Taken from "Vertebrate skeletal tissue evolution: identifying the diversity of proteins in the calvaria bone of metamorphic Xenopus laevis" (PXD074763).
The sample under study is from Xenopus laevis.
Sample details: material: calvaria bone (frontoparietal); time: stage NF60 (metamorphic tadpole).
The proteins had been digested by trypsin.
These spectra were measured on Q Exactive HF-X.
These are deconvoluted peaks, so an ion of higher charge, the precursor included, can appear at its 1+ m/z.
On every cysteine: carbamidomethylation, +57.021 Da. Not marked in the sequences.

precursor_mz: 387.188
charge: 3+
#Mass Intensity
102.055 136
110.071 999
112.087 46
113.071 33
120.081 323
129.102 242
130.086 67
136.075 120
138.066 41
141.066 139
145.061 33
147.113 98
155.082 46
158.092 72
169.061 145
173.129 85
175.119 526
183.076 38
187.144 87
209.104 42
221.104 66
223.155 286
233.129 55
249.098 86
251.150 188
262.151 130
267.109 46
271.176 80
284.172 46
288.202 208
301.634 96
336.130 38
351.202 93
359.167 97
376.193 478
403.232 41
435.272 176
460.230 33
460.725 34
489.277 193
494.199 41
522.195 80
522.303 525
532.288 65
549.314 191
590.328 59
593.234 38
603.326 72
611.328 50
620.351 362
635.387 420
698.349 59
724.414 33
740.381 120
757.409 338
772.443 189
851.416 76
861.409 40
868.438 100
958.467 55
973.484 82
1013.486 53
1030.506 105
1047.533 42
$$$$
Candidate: EGSEHANFLR
How sure: 99%
Close rivals: nothing close
Theoretical neutral mass: 1158.5418 Da | Backbone bonds with an ion: 8 of 9
Annotated peaks:
a(1)	102.06
imm H	110.07
imm R-NH3	112.09
imm F	120.08
internal GS	145.06
y(1)-NH3	158.09
b(2)-H2O	169.06
y(1)	175.12
internal HA	209.10
internal EH-H2O	249.10
internal EH	267.11
y(2)-NH3	271.18
y(2)	288.20
y(3)	435.27
b(5)-H2O	522.20
y(4)-NH3	532.29
y(4)	549.31
b(6)-H2O	593.23
y(5)-NH3	603.33
y(5)	620.35
y(6)-NH3	740.38
y(6)	757.41
y(7)-H2O	868.44
y(8)	973.48
y(9)-NH3	1013.49
y(9)	1030.51